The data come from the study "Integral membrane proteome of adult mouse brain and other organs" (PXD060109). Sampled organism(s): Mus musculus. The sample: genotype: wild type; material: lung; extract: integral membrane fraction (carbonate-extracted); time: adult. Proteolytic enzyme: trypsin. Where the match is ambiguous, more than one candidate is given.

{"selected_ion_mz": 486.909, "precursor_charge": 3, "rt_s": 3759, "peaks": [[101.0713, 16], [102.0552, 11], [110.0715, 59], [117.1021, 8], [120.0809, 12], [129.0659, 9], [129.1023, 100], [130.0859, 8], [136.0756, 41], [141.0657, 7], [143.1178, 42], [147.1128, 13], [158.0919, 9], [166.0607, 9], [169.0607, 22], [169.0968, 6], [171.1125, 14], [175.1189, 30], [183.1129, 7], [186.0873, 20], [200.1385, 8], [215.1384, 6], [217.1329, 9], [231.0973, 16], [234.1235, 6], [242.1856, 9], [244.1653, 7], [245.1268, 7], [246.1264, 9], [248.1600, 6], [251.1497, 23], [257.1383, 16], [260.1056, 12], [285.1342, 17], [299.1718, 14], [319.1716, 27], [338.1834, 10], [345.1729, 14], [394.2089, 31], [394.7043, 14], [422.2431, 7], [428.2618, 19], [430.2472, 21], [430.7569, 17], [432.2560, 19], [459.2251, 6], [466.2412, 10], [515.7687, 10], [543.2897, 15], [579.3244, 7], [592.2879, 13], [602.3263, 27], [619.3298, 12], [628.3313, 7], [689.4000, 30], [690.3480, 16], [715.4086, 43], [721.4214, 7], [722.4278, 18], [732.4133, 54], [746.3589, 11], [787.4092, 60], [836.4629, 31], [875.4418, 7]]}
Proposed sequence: GIQVSNNGPC(+57.02)LGSR
Probability correct: 0.99
PTMs: carbamidomethylation on C10
Monoisotopic mass: 1457.7045 Da
Bond coverage: 8 of 13
From protein: Long-chain-fatty-acid--CoA ligase 1 (Acsl1, P41216)
Organism: Mus musculus
Residues the ladder does not order: G1-I2, V4-N7, G12-S13
Fragment matches: 101.0713 is immonium Q, 143.1178 is a2, 158.0919 is y1-NH3, 171.1125 is b2, 175.1189 is y1, 245.1268 is y2-NH3, 299.1718 is b3, 319.1716 is y3, 345.1729 is y6 2+, 432.2560 is y4, 592.2879 is y5, 746.3589 is y7